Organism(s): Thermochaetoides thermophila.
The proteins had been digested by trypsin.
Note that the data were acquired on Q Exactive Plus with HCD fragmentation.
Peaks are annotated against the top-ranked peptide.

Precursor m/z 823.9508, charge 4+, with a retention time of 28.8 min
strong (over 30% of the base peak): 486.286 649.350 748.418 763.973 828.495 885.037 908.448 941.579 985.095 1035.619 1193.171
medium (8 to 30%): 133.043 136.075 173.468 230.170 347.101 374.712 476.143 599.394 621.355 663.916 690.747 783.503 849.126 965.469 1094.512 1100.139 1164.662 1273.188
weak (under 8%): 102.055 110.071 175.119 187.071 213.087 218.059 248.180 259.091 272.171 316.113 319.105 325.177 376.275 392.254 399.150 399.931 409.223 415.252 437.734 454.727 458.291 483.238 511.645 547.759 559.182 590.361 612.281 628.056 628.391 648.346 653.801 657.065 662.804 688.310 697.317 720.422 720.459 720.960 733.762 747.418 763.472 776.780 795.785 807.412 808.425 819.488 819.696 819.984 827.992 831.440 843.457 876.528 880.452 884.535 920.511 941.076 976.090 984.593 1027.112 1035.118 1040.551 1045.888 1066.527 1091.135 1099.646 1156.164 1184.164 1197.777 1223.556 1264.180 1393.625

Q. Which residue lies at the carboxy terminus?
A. Arginine [R].

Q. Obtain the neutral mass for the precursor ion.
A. Multiplying (m/z − 1.00728) by 4 gives a neutral mass of 3291.774 Da.

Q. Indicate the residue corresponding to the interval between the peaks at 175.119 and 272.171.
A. Gap 97.052: proline (P), residue mass 97.053.

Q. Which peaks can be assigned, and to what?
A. 175.12: y(1) +R, 272.17: y(2) +P, 783.50: y(5) +PGK(tmt), 392.25: y(5) 2+, 1197.78: y(7) +GK(tmt), 599.39: y(7) 2+, 399.93: y(7) 3+, 663.92: y(8) 2+ +E, 720.46: y(9) 2+ +L, 763.97: y(10) 2+ +S, 828.50: y(11) 2+ +E, 885.04: y(12) 2+ +I, 590.36: y(12) 3+, 941.58: y(13) 2+ +L, 628.06: y(13) 3+, 985.10: y(14) 2+ +S, 657.07: y(14) 3+, 1035.62: y(15) 2+ +T, 690.75: y(15) 3+, 1100.14: y(16) 2+ +E, 733.76: y(16) 3+, 1164.66: y(17) 2+ +E, 776.78: y(17) 3+, 1193.17: y(18) 2+ +G, 795.79: y(18) 3+, 1273.19: y(19) 2+ +C(cam), 849.13: y(19) 3+, 415.25: b(3) +(tmt)-GAG, 486.29: b(4) +A, 649.35: b(5) +Y, 748.42: b(6) +V, 908.45: b(7) +C(cam), 965.47: b(8) +G, 1094.51: b(9) +E, 1223.56: b(10) +E, 819.49: y(11)-H2O 2+, 819.98: y(11)-NH3 2+, 876.53: y(12)-NH3 2+, 976.09: y(14)-H2O 2+, 1027.11: y(15)-NH3 2+, 1091.14: y(16)-H2O 2+, 1184.16: y(18)-H2O 2+, 1264.18: y(19)-H2O 2+, 1393.63: b(12)-H2O, 458.29: a(4), 621.36: a(5), 720.42: a(6), 880.45: a(7), 819.70: precursor-NH3 4+, 187.07: internal GE, 218.06: internal C(cam)G, 259.09: internal EE, 316.11: internal GEE, 347.10: internal C(cam)GE, 476.14: internal C(cam)GEE, 102.06: immonium E, 133.04: immonium C(cam), 136.08: immonium Y, 230.17: tag ion, 628.39: y(13) 3+ isotope, 720.96: y(9) 2+ isotope

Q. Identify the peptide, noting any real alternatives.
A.
  (tmt)-GAGAYVC(cam)GEETSLIESLEGK(tmt)PGK(tmt)PR: 99%